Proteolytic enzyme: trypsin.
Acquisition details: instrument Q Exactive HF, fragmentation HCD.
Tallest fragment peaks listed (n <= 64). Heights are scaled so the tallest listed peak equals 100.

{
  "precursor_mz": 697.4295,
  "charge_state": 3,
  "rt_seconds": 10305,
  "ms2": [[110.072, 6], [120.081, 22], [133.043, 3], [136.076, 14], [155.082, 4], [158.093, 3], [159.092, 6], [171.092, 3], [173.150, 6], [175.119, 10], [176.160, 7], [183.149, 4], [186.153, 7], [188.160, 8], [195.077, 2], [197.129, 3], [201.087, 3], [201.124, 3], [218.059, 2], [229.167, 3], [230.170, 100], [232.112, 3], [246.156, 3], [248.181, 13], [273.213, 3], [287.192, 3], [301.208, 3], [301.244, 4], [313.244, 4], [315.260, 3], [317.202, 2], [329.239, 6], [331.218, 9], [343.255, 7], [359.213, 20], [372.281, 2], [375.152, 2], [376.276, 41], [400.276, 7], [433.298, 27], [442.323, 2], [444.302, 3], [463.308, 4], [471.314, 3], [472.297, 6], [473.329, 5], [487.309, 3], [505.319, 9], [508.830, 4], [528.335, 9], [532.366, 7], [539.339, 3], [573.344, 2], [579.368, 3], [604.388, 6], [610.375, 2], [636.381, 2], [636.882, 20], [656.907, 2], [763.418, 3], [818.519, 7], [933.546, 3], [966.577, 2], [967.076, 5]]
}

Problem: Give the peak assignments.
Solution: 230.170 intact tag | 376.276 y_1 | 636.882 b_7^2 | 359.213 b_1 | 505.319 y_2 | 331.218 a_1 | 818.519 y_5 | 472.297 b_2 | 604.388 y_3 | 933.546 y_6 | 579.368 b_6^2 | 444.302 a_2 | 487.309 y_2-H2O | 573.344 b_3

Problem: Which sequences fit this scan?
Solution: (+229.16)-EITNK(+229.16)LDTLVEK(+229.16)
Certainty: 0.99

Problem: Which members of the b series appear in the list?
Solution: b1, b2, b3, b6 and b7.

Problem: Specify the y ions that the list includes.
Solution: y1, y2, y3, y5 and y6.